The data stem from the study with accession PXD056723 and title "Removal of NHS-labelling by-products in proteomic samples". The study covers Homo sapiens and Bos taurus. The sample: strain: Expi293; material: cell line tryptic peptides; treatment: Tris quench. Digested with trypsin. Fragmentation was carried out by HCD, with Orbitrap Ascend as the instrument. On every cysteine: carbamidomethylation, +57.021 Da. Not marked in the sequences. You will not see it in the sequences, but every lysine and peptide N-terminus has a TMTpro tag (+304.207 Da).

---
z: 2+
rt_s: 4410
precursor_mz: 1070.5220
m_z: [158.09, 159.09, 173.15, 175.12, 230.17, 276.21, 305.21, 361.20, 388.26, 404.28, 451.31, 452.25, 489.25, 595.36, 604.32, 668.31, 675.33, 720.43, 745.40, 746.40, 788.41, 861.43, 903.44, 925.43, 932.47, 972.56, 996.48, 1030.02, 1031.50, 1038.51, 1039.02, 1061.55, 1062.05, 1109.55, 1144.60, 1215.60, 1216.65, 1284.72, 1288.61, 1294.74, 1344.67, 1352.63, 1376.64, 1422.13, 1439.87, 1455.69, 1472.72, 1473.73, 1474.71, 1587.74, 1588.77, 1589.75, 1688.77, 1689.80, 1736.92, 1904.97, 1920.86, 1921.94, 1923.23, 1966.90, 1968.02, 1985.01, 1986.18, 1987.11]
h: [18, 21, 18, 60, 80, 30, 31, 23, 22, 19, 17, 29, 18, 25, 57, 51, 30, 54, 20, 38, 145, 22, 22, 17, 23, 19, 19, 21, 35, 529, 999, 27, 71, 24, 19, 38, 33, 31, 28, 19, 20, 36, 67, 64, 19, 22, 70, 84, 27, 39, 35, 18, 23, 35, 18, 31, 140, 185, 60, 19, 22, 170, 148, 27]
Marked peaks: 158.09: y1-NH3; 159.09: immonium W; 175.12: y1; 305.21: whole tag; 361.20: y2; 452.25: b1; 489.25: y3; 604.32: b3-CH4SO; 668.31: b3; 675.33: y4; 788.41: y5; 903.44: y6; 925.43: b5; 1031.50: y7; 1109.55: b7; 1144.60: y8; 1215.60: y9; 1344.67: y10; 1352.63: b9; 1455.69: y11-NH3; 1472.72: y11; 1473.73: y11 isotope; 1587.74: y12; 1688.77: y13
Proposed sequence: M(ox)TDQEAIQDLWQWR (prob. 0.99)
Mods: oxidation on M1; Share of listed intensity explained: 22%; Cleavages seen: 13 of 13; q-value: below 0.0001; Observed mass: 2139.029 Da